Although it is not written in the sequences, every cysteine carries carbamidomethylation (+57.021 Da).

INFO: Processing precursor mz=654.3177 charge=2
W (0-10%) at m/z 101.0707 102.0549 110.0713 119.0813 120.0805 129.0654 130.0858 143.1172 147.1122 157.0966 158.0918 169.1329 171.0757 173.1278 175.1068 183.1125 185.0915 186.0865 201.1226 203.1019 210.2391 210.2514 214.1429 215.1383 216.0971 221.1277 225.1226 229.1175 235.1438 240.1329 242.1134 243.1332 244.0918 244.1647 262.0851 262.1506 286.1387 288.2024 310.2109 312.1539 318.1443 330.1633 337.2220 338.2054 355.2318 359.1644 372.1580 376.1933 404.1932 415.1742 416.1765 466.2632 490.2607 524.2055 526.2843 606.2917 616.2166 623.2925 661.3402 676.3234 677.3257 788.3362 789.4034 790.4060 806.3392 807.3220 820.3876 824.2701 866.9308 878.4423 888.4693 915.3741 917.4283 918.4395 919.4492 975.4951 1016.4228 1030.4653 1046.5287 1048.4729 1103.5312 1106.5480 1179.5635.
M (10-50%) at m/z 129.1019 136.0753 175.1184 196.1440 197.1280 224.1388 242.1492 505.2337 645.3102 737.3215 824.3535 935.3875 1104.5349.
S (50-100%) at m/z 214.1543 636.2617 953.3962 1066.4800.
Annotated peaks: 175.1184: y1 +R, 262.1506: y2 +S, 376.1933: y3 +N, 505.2337: y4 +E, 737.3215: y6 +TM, 824.3535: y7 +S, 953.3962: y8 +E, 1066.4800: y9 +I, 1179.5635: y10 +I, 242.1492: b2 +QI, 355.2318: b3 +I, 158.0918: y1-17, 359.1644: y3-17, 806.3392: y7-18, 807.3220: y7-17, 935.3875: y8-18, 1048.4729: y9-18, 224.1388: b2-18, 225.1226: b2-17, 337.2220: b3-18, 338.2054: b3-17, 466.2632: b4-18, 101.0707: a1, 214.1543: a2, 645.3102: precursor-18(2+), 215.1383: internal IE-28, 216.0971: internal EN-28, 243.1332: internal IE, 244.0918: internal EN, 312.1539: internal IES-18, 330.1633: internal IES, 102.0549: imm E
Suggested sequence: QIIESTMENSR
ID confidence: secure
Not ruled out: none
Matched intensity: 50% | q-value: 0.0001 | From protein: FERM, ARHGEF and pleckstrin domain-containing protein 1-like (LOC116291639, A0A6P8HFU6) | Position in protein: 332-342 | Precursor neutral mass: 1306.621 Da | Stretches of unproven order: T6-M7

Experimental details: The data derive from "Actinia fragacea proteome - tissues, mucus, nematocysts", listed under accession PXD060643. The sample was obtained from Actinia fragacea. The sample: material: nematocysts; extract: SDT buffer protein extract, trypsin digest. enzyme=trypsin. Instrument | Q Exactive HF.